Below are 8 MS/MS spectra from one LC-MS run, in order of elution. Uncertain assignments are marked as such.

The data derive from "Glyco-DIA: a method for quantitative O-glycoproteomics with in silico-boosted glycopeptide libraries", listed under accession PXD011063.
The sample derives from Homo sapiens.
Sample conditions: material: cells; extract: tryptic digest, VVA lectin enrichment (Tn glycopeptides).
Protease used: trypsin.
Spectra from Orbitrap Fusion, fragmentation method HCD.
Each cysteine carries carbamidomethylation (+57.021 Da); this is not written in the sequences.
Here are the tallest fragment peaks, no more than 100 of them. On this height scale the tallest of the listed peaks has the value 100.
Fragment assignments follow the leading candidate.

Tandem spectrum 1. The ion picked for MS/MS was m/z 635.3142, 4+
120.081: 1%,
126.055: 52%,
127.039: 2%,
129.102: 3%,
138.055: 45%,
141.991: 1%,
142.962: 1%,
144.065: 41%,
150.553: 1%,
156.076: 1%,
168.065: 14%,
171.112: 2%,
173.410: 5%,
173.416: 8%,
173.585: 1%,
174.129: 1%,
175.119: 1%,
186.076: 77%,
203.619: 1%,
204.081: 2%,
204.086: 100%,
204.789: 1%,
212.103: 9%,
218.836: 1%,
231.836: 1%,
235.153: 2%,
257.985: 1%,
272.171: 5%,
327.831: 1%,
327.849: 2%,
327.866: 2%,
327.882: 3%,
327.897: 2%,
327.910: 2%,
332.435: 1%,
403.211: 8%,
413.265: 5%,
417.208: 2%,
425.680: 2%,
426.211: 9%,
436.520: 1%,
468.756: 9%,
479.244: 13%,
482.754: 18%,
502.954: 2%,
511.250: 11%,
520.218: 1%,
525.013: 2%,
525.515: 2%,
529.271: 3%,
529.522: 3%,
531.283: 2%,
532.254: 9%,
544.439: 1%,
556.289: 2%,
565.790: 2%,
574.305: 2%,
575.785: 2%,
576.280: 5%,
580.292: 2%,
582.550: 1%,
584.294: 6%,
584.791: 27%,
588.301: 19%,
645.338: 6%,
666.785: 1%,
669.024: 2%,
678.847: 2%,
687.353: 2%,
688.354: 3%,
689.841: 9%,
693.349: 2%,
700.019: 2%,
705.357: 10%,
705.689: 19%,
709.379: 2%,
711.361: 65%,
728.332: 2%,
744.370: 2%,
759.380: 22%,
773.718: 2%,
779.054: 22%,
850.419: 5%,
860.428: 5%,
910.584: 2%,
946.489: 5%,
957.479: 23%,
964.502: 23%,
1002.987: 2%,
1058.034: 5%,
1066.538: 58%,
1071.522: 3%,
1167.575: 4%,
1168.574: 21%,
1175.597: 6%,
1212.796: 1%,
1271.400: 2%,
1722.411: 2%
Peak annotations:
m/z 204.086: HexNAc
m/z 186.076: HexNAc-H2O
m/z 711.361: y13-18^2
m/z 1066.538: Y0^2
m/z 138.055: HexNAc fragment
m/z 144.065: HexNAc fragment
m/z 584.791: y10^2
m/z 964.502: b9
m/z 957.479: y8
m/z 779.054: Y1^3
m/z 759.380: y6
m/z 1168.574: y10
m/z 588.301: b11^2
m/z 482.754: b9^2
m/z 168.065: HexNAc-2H2O
m/z 479.244: y8^2
m/z 426.211: b8^2
m/z 212.103: internal-PN
m/z 532.254: y4
m/z 403.211: y3
m/z 645.338: y5
m/z 1175.597: b11
m/z 272.171: y2
m/z 946.489: b9-18
m/z 576.280: y10-17^2
m/z 860.428: y7
m/z 1071.522: y9
m/z 575.785: y10-18^2
m/z 531.283: b10^2
m/z 693.349: b6
m/z 687.353: b13^2
m/z 556.289: b5
m/z 417.208: b8-18^2
m/z 171.112: internal-GL
m/z 744.370: b14^2
m/z 175.119: y1
Top hit: KPQAMHTGLPNPTNLEMPR plus O-linked sugar of composition HexNAc2 (+406.159 Da), site not determined [high, 90%]

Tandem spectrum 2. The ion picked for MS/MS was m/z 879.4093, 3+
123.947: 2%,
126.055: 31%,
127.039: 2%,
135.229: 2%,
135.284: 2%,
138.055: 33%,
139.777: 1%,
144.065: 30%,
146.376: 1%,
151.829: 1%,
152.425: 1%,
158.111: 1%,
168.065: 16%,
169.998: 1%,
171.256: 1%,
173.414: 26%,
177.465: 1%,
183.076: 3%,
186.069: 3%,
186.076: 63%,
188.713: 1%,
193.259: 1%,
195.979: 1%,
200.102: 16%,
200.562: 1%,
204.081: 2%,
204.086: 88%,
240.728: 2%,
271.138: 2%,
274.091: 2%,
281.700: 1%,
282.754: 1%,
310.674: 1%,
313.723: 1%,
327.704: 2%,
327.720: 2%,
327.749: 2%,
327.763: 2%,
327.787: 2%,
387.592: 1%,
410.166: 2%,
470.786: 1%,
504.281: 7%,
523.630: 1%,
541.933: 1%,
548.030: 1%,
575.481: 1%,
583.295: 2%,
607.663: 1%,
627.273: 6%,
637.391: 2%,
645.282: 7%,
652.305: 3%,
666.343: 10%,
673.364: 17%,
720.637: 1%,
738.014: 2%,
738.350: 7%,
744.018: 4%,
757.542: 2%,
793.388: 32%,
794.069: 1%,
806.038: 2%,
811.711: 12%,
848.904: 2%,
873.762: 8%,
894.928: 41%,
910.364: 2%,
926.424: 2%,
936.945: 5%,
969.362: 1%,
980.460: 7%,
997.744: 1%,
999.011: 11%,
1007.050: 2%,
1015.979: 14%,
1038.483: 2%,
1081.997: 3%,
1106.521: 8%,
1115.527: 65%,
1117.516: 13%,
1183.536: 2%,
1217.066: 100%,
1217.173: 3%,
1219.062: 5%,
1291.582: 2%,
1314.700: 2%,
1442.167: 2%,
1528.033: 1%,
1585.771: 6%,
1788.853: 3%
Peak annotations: none
Top hit: no reliable match

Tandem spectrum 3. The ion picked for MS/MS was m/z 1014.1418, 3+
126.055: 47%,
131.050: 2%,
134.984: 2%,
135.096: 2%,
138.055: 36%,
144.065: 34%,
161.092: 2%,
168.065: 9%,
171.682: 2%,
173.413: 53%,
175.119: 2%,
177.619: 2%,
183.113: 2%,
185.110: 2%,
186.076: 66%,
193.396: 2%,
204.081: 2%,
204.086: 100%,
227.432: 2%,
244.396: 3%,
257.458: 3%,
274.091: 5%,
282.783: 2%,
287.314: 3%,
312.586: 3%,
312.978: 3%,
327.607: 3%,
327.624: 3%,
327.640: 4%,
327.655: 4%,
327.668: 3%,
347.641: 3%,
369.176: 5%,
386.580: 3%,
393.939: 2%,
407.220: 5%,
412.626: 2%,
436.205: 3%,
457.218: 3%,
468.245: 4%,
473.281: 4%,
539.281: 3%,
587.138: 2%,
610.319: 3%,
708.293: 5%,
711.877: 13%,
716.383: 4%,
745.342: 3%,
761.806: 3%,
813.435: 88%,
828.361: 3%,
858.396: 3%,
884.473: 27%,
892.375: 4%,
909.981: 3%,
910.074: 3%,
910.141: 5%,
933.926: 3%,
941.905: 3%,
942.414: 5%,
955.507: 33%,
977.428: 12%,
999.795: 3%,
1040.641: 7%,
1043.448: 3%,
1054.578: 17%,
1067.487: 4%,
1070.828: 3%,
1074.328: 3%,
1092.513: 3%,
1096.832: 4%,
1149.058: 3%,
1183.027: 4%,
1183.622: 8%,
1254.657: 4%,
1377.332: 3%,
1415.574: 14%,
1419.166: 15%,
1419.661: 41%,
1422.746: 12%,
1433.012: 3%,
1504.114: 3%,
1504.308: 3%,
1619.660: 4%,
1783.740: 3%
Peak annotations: none
Top hit: not identified

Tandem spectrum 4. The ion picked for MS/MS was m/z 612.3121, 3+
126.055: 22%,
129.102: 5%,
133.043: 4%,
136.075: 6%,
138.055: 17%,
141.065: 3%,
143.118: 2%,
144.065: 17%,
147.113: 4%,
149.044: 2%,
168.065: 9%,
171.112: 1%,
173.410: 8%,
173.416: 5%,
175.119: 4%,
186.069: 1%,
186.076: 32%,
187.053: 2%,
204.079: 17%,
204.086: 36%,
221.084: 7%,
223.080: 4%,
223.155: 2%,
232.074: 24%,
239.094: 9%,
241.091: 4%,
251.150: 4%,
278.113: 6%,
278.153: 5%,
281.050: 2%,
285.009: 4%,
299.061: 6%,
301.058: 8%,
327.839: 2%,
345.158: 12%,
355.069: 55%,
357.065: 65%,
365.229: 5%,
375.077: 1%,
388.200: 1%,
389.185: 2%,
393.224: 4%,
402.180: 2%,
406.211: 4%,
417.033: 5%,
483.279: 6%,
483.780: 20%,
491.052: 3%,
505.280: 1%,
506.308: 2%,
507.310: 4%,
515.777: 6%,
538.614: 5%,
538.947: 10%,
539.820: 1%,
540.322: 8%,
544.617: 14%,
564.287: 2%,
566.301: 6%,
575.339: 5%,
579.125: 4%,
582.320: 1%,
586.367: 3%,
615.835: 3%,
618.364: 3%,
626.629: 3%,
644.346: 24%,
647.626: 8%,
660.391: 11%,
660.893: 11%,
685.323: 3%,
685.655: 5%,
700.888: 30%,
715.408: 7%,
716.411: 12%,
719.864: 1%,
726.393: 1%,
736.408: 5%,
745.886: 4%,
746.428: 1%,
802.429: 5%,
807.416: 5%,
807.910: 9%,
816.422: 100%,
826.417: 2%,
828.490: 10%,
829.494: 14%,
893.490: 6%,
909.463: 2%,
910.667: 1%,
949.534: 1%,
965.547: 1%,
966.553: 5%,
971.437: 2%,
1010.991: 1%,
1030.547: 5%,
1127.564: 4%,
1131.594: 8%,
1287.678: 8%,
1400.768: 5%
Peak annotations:
m/z 816.422: Y0^2
m/z 204.086: HexNAc
m/z 186.076: HexNAc-H2O
m/z 700.888: y12^2
m/z 644.346: y11^2
m/z 232.074: b2
m/z 144.065: HexNAc fragment
m/z 204.079: a2
m/z 138.055: HexNAc fragment
m/z 544.617: Y0^3
m/z 345.158: b3
m/z 168.065: HexNAc-2H2O
m/z 1131.594: y9
m/z 1287.678: y11
m/z 893.490: y7
m/z 515.777: y8^2
m/z 566.301: y9^2
m/z 129.102: y1-18
m/z 1030.547: y8
m/z 278.153: y2
m/z 1400.768: y12
m/z 736.408: y13^2
m/z 406.211: y3
m/z 147.113: y1
m/z 1127.564: b10
m/z 133.043: a1
m/z 615.835: y10^2
m/z 618.364: y5
m/z 143.118: internal-IG-28
m/z 402.180: b4
m/z 389.185: y3-17
m/z 564.287: b10^2
m/z 171.112: internal-IG
m/z 505.280: y4
m/z 746.428: y6
m/z 388.200: y3-18
Top hit: CAIGVT[Glycan:O-HexNAc1]HFQLVQMK [high, 90%]
Modifications: O-linked sugar of composition HexNAc1 on T6; Backbone bonds with an ion: 13 of 13

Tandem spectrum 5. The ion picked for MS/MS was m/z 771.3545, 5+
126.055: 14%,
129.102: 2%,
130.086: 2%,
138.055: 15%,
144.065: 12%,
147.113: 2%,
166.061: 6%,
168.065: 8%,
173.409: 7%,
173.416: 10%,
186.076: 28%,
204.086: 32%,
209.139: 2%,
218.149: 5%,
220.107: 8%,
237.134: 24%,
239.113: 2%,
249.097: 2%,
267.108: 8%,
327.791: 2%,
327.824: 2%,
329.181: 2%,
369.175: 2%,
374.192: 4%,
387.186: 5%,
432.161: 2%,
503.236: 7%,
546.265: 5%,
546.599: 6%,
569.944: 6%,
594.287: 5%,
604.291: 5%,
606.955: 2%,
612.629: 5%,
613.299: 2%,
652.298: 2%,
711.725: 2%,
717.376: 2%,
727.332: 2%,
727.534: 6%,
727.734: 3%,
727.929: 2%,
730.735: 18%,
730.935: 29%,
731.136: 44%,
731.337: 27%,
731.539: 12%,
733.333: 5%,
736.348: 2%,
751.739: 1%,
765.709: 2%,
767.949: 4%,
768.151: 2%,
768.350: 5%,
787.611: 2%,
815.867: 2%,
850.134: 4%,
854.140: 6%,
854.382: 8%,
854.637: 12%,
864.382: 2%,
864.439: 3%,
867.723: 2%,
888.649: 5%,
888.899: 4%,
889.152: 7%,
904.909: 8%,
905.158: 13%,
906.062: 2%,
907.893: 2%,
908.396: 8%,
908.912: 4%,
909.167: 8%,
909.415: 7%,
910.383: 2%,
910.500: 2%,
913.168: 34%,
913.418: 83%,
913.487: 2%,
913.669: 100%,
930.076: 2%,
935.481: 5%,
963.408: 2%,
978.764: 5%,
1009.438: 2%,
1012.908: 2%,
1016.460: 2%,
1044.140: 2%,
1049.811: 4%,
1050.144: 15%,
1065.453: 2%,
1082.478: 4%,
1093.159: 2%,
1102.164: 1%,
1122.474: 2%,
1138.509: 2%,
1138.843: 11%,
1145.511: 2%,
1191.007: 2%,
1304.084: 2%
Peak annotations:
m/z 913.669: Y0^4 iso2
m/z 913.418: Y0^4 iso1
m/z 731.136: Y0^5 iso2
m/z 913.168: Y0^4
m/z 204.086: HexNAc
m/z 730.935: Y0^5 iso1
m/z 186.076: HexNAc-H2O
m/z 731.337: Y0^5 iso3
m/z 237.134: b2
m/z 730.735: Y0^5
m/z 138.055: HexNAc fragment
m/z 144.065: HexNAc fragment
m/z 168.065: HexNAc-2H2O
m/z 503.236: b4
m/z 546.599: b14^3 iso1
m/z 569.944: b15^3
m/z 612.629: b16^3
m/z 218.149: y2
m/z 733.333: y13^2
m/z 604.291: y6
m/z 594.287: y11^2
m/z 935.481: y9
m/z 546.265: b14^3
m/z 374.192: b3
m/z 1049.811: y28^3
m/z 864.439: y8
m/z 209.139: a2
m/z 907.893: y16^2
m/z 717.376: y7
m/z 1138.509: y30^3
m/z 129.102: y1-18
m/z 864.382: y15^2
m/z 1304.084: y23^2
m/z 147.113: y1
m/z 963.408: y17-17^2
m/z 130.086: y1-17
m/z 329.181: y3-18
Top hit: VHHEPQLSDKVHNDAQSFDYDHDAFLGAEEAK, carrying O-linked sugar of composition HexNAc1 (+203.079 Da) at an undetermined site [high, 90%]

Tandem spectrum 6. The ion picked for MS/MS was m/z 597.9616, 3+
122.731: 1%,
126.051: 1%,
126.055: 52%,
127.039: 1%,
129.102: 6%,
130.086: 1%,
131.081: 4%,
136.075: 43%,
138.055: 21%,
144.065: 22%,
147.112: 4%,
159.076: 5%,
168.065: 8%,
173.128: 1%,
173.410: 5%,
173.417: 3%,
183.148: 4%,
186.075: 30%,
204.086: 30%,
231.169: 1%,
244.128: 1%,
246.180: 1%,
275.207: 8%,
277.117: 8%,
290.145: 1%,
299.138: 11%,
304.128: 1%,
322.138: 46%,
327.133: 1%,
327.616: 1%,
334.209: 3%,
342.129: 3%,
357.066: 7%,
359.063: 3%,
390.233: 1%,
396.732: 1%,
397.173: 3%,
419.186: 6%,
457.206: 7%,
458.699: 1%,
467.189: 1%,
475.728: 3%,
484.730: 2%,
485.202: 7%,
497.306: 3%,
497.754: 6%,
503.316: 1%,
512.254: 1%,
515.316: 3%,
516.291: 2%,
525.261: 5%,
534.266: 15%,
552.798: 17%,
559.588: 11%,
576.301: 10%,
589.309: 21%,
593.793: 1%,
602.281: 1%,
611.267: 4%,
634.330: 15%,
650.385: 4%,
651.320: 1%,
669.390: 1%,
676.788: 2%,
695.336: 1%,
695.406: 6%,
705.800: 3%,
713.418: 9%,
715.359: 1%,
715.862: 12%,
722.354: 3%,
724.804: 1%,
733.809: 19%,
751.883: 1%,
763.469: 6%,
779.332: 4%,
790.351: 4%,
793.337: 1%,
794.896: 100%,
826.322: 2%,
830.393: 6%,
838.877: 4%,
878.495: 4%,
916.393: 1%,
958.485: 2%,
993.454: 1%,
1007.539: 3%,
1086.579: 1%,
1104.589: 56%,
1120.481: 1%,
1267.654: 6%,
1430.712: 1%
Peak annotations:
m/z 794.896: Y0^2
m/z 1104.589: y9
m/z 322.138: b3
m/z 136.075: imm Y
m/z 204.086: HexNAc
m/z 186.075: HexNAc-H2O
m/z 144.065: HexNAc fragment
m/z 138.055: HexNAc fragment
m/z 552.798: y9^2
m/z 634.330: y10^2
m/z 715.862: y11^2
m/z 299.138: internal-YY-28
m/z 168.065: HexNAc-2H2O
m/z 275.207: y2
m/z 457.206: a4
m/z 485.202: b4
m/z 763.469: y6
m/z 1267.654: y10
m/z 129.102: y1-18
m/z 159.076: b2
m/z 147.112: y1
m/z 878.495: y7
m/z 650.385: y5
m/z 131.081: a2
m/z 1007.539: y8
m/z 342.129: internal-PED
m/z 826.322: b7
m/z 130.086: y1-17
m/z 602.281: internal-PEDLF
m/z 503.316: y4
m/z 327.133: internal-YY
m/z 1430.712: y11
m/z 304.128: b3-18
m/z 715.359: internal-PEDLFI
m/z 244.128: internal-DK
m/z 1086.579: y9-18
m/z 467.189: b4-18
m/z 390.233: y3
Top hit: S[Glycan:O-HexNAc1]AYYPEDLFIDKK [high, 90%]
Modifications: O-linked sugar of composition HexNAc1 on S1; Backbone bonds with an ion: 11 of 12

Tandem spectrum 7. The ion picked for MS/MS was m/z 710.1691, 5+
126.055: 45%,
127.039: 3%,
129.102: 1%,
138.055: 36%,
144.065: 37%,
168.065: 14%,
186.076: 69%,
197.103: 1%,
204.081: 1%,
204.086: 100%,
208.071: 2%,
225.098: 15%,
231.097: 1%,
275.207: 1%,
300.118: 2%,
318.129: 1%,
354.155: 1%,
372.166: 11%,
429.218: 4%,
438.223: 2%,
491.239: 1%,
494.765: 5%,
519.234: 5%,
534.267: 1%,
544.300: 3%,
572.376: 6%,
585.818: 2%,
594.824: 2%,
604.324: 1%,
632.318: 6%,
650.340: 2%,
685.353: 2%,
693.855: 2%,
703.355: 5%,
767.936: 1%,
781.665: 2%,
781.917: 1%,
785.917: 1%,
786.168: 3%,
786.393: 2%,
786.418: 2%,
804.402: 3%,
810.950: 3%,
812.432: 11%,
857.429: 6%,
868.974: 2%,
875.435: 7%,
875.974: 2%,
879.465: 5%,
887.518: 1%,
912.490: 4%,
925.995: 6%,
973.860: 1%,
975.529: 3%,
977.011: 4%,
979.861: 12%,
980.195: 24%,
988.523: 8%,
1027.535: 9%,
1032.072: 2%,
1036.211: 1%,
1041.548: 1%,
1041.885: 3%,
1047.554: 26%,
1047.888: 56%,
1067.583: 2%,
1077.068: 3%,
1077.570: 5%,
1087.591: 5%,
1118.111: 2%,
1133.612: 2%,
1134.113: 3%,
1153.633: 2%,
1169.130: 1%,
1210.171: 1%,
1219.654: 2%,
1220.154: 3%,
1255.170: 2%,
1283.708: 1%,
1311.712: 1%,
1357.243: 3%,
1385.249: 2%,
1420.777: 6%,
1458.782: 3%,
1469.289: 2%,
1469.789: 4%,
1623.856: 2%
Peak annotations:
m/z 204.086: HexNAc
m/z 186.076: HexNAc-H2O
m/z 1047.888: Y1^3 iso1
m/z 144.065: HexNAc fragment
m/z 138.055: HexNAc fragment
m/z 1047.554: Y1^3
m/z 980.195: Y0^3 iso1
m/z 225.098: b2
m/z 168.065: HexNAc-2H2O
m/z 979.861: Y0^3
m/z 372.166: b3
m/z 988.523: b9
m/z 875.435: b8
m/z 925.995: y17^2
m/z 572.376: y5
m/z 632.318: b5
m/z 857.429: b8-18
m/z 1420.777: y13
m/z 703.355: b6
m/z 519.234: b4
m/z 1087.591: b10
m/z 494.765: b9^2
m/z 1469.789: Y0^2 iso1
m/z 429.218: b8-18^2
m/z 810.950: y15^2
m/z 544.300: b10^2
m/z 804.402: b7
m/z 786.168: Y1^4 iso1
m/z 1357.243: y25^2
m/z 975.529: y18^2
m/z 438.223: b8^2
m/z 594.824: b11^2
m/z 300.118: internal-DSP
m/z 1153.633: y22^2
m/z 1067.583: y20^2
m/z 693.855: b13-18^2
m/z 1032.072: y19^2
m/z 1469.289: Y0^2
m/z 786.393: b7-18
m/z 585.818: b11-18^2
m/z 650.340: b12-18^2
m/z 786.418: Y1^4 iso2
m/z 1118.111: y21^2
m/z 1283.708: y24^2
m/z 354.155: b3-18
m/z 231.097: internal-TE
m/z 887.518: y8
m/z 275.207: y2
m/z 604.324: a5
m/z 129.102: y1-18
m/z 534.267: internal-PAEHV
m/z 785.917: Y1^4
m/z 491.239: a4
m/z 197.103: a2
m/z 318.129: internal-TES
m/z 1210.171: y23^2
Top hit: SHFFLATALVTESIPAEHVVTDSPIKK, carrying O-linked sugar of composition HexNAc3 (+609.238 Da) at an undetermined site [high, 90%]

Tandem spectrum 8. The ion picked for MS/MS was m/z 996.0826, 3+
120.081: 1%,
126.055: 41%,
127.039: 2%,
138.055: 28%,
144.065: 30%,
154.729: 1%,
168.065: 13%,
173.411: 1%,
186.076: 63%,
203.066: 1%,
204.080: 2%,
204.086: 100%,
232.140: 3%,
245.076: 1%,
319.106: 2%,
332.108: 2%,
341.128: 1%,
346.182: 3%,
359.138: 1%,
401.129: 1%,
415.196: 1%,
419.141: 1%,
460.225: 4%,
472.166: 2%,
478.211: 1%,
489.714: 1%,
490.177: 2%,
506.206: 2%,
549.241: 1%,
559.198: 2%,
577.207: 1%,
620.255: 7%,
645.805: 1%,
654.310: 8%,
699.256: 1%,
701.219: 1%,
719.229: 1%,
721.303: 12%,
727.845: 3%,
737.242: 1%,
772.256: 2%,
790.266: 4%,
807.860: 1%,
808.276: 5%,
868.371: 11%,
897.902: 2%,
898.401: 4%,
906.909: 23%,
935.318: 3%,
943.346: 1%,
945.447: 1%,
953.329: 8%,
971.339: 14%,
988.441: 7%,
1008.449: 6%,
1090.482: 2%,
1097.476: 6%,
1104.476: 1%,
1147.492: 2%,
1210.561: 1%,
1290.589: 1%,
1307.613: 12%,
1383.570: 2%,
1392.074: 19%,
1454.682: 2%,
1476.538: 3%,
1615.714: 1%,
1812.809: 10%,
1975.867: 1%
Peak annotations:
m/z 204.086: HexNAc
m/z 186.076: HexNAc-H2O
m/z 144.065: HexNAc fragment
m/z 138.055: HexNAc fragment
m/z 906.909: y15^2
m/z 1392.074: Y0^2
m/z 971.339: b9
m/z 168.065: HexNAc-2H2O
m/z 721.303: y6
m/z 1307.613: y11
m/z 868.371: y7
m/z 1812.809: y15
m/z 654.310: y11^2
m/z 953.329: b9-18
m/z 620.255: y5
m/z 988.441: y16^2
m/z 1097.476: y9
m/z 808.276: b8
m/z 460.225: y4
m/z 898.401: y15-17^2
m/z 790.266: b8-18
m/z 232.140: y2
m/z 1476.538: b13
m/z 727.845: y12^2
m/z 346.182: y3
m/z 1454.682: y12
m/z 506.206: internal-PTCF
m/z 490.177: b5
m/z 897.902: y15-18^2
m/z 472.166: b5-18
m/z 1147.492: y19^2
m/z 332.108: b3
m/z 559.198: b6-18
m/z 319.106: internal-ASC
m/z 359.138: internal-PTC
m/z 245.076: internal-DE
m/z 577.207: b6
m/z 549.241: y9^2
m/z 943.346: a9
m/z 120.081: imm F
m/z 341.128: internal-PTC-18
m/z 737.242: b7
m/z 1975.867: y16
m/z 719.229: b7-18
m/z 203.066: b2
m/z 419.141: b4
m/z 489.714: y8-18^2
m/z 401.129: b4-18
m/z 1290.589: y11-17
m/z 1210.561: y10
m/z 807.860: y13^2
Top hit: SDESASCAYPTCFPLTQFTCNNGR with O-linked sugar of composition HexNAc1 (+203.079 Da); the site is not settled [high, 90%]